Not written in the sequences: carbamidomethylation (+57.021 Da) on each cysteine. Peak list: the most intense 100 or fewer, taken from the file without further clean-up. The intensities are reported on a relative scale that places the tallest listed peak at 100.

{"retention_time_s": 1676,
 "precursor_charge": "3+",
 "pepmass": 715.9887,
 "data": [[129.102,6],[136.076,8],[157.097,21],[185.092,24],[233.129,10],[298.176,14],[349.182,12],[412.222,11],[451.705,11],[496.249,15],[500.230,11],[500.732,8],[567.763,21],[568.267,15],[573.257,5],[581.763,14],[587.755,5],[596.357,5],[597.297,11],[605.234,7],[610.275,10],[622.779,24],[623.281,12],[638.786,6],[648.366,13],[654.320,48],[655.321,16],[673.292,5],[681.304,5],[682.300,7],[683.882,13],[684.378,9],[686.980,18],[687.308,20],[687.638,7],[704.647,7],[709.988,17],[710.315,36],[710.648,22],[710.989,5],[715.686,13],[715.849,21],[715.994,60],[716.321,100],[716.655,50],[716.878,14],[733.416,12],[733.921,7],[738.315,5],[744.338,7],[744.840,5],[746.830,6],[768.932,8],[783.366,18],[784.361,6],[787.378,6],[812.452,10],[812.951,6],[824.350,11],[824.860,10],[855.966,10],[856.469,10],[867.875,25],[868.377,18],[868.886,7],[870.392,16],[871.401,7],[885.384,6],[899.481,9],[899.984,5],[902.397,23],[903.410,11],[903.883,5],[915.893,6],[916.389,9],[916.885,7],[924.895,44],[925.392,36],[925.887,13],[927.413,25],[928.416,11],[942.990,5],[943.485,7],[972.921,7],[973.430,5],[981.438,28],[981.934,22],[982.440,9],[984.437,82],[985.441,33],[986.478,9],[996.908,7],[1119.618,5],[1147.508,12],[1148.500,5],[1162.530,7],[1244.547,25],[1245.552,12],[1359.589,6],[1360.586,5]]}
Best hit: SPLNSCKDPYGGSEGTFSSR
Confidence: 0.98
Modifications: only the fixed ones
Chemical formula: C89H136N26O34S
Backbone bonds with an ion: 17 of 19
Observed mass: 2144.944 Da
Order not fixed by the main ion series: S18-R20
Peaks accounted for: [(136.076, "imm Y"), (157.097, "a2"), (185.092, "b2"), (298.176, "b3"), (349.182, "y3"), (412.222, "b4"), (451.705, "b8 2+"), (496.249, "y4"), (500.230, "b9 2+"), (500.732, "b9 2+ isotope"), (573.257, "b10-NH3 2+"), (581.763, "b10 2+"), (597.297, "y5"), (610.275, "b11 2+"), (622.779, "y12 2+"), (623.281, "y12 2+ isotope"), (638.786, "b12 2+"), (654.320, "y6"), (655.321, "y6 isotope"), (673.292, "b13-H2O 2+"), (682.300, "b13 2+"), (686.980, "y19 3+"), (687.308, "y19 3+ isotope"), (687.638, "y19 3+ 2nd isotope"), (709.988, "parent-H2O 3+"), (710.315, "parent-NH3 3+"), (710.648, "parent-NH3 3+ isotope"), (710.989, "parent-NH3 3+ 2nd isotope"), (738.315, "b14-NH3 2+"), (744.338, "y14 2+"), (744.840, "y14 2+ isotope"), (746.830, "b14 2+"), (783.366, "y7"), (787.378, "b7"), (824.350, "y15 2+"), (867.875, "y16 2+"), (868.377, "y16 2+ isotope"), (868.886, "y16 2+ 2nd isotope"), (870.392, "y8"), (871.401, "y8 isotope"), (885.384, "b8-NH3"), (902.397, "b8"), (915.893, "y17-H2O 2+"), (916.389, "y17-NH3 2+"), (916.885, "y17-NH3 2+ isotope"), (924.895, "y17 2+"), (925.392, "y17 2+ isotope"), (925.887, "y17 2+ 2nd isotope"), (927.413, "y9"), (928.416, "y9 isotope"), (972.921, "y18-NH3 2+"), (973.430, "y18-NH3 2+ isotope"), (981.438, "y18 2+"), (981.934, "y18 2+ isotope"), (982.440, "y18 2+ 2nd isotope"), (984.437, "y10"), (985.441, "y10 isotope"), (1147.508, "y11"), (1162.530, "b10"), (1244.547, "y12"), (1245.552, "y12 isotope"), (1359.589, "y13"), (1360.586, "y13 isotope")]

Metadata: Experimental condition: run type: standard. How were the ions fragmented? By HCD. Sample: chemically synthesised peptides.